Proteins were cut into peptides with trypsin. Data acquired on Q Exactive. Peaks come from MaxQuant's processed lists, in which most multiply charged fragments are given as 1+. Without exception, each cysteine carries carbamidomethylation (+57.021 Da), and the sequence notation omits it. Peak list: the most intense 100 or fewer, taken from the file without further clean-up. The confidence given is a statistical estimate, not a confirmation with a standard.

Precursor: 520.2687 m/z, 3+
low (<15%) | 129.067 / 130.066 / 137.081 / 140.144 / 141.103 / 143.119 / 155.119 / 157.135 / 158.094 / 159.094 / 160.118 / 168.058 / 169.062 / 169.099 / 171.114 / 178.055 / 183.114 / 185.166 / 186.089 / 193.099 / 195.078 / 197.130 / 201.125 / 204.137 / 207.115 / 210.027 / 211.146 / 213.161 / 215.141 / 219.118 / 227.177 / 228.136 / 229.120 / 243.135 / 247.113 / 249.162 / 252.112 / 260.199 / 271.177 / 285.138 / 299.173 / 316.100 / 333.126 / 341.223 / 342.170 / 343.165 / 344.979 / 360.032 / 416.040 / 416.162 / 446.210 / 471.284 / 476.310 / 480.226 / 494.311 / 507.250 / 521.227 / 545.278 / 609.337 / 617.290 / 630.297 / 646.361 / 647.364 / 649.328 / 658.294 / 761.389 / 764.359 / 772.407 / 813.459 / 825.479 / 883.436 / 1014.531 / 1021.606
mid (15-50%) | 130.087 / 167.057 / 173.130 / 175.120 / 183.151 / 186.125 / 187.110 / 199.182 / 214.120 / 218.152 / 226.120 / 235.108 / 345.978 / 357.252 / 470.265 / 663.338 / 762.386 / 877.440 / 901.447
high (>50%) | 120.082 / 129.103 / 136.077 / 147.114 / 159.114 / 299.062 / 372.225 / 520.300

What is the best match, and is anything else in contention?
LGQM[Oxidation]VLEYDHPLK, near certain, 99%

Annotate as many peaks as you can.
147.114 [y1 +K] | 260.199 [y2 +L] | 357.252 [y3 +P] | 494.311 [y4 +H] | 609.337 [y5 +D] | 772.407 [y6 +Y] | 901.447 [y7 +E] | 1014.531 [y8 +L] | 171.114 [b2 +LG] | 299.173 [b3 +Q] | 446.210 [b4 +M[Oxidation]] | 545.278 [b5 +V] | 129.103 [y1-H2O] | 130.087 [y1-NH3] | 883.436 [y7-H2O] | 143.119 [a2] | 271.177 [a3] | 333.126 [internal GQM[Oxidation]] | 416.162 [internal YDH] | 521.227 [internal LEYD] | 136.077 [imm. Y] | 137.081 [imm. Y M+1]

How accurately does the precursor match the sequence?
Computed m/z 520.2693, giving -1.2 ppm error.

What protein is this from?
Nck-associated protein 1-like (NCKAP1L, P55160), residues 176 to 188.